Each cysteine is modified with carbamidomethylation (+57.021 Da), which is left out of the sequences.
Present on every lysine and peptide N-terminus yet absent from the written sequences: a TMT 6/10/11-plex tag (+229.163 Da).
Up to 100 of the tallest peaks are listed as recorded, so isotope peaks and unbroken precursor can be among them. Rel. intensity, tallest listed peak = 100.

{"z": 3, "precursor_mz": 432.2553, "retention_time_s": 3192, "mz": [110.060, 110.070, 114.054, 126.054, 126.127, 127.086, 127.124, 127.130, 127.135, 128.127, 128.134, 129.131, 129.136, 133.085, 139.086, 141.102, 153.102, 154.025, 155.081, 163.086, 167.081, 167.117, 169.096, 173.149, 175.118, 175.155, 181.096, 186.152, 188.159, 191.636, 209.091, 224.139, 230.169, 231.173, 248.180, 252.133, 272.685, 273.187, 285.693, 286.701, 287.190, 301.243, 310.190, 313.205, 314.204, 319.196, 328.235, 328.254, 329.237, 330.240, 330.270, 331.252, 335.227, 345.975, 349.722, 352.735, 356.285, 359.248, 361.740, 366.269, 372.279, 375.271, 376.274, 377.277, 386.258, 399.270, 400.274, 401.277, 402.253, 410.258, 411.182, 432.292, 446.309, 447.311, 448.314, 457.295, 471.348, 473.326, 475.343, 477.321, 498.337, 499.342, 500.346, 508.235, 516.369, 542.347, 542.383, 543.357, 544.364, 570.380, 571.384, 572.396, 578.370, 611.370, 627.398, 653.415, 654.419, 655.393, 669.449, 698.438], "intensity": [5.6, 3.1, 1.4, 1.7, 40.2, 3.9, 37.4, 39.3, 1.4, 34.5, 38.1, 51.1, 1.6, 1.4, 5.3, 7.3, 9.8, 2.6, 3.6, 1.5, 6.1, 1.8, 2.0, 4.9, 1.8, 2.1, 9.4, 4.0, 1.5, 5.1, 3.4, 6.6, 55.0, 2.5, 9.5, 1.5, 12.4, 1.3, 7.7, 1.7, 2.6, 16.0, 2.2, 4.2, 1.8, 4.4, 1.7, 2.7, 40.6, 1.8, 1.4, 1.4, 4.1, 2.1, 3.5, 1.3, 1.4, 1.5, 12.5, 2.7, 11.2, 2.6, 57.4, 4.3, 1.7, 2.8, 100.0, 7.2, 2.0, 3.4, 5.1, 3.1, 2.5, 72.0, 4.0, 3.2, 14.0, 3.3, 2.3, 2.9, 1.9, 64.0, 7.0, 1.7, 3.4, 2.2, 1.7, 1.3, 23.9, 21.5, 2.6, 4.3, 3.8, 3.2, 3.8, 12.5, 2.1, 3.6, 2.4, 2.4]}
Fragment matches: 376.274 y1 +K | 447.311 y2 +A | 544.364 y3 +P | 272.685 y3^2+ | 329.237 b1 +V | 400.274 b2 +A | 499.342 b3 +V | 570.380 b4 +A | 359.248 y1-NH3 | 627.398 y4-H3PO4 | 314.204 y4-H3PO4^2+ | 698.438 y5-H3PO4 | 349.722 y5-H3PO4^2+ | 653.415 b5-H3PO4 | 301.243 a1 | 372.279 a2 | 471.348 a3 | 542.383 a4 | 141.102 internal PA-CO | 169.096 internal PA | 230.169 tag ion | 126.127 reporter | 127.124 reporter | 127.130 reporter | 127.135 reporter | 128.127 reporter | 128.134 reporter | 129.131 reporter | 129.136 reporter | 231.173 tag ion isotope | 273.187 y3^2+ isotope | 330.240 b1 isotope | 377.277 y1 isotope | 401.277 b2 isotope | 448.314 y2 isotope | 500.346 b3 isotope | 571.384 b4 isotope | 654.419 b5-H3PO4 isotope
Plausible peptides:
#1 VAVAT[+79.9663]PAK: 0.99
Mods: phosphorylation on T5; Elemental formula: C50[13C]8H102N11[15N]2O17P; Precursor mass error: -1.7 ppm; Bonds covered: 7 of 7; Protein match: Nucleolin (NCL, P19338); Taxon: Homo sapiens; Neutral mass: 1293.744 Da

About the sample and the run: organism=Homo sapiens. Sample details: material: biliary tract cancer cells; strain: KKU-100; time: 15 min; extract: Fe(III)-IMAC phosphopeptide enrichment. Proteolysis: trypsin. Data acquired on Q Exactive.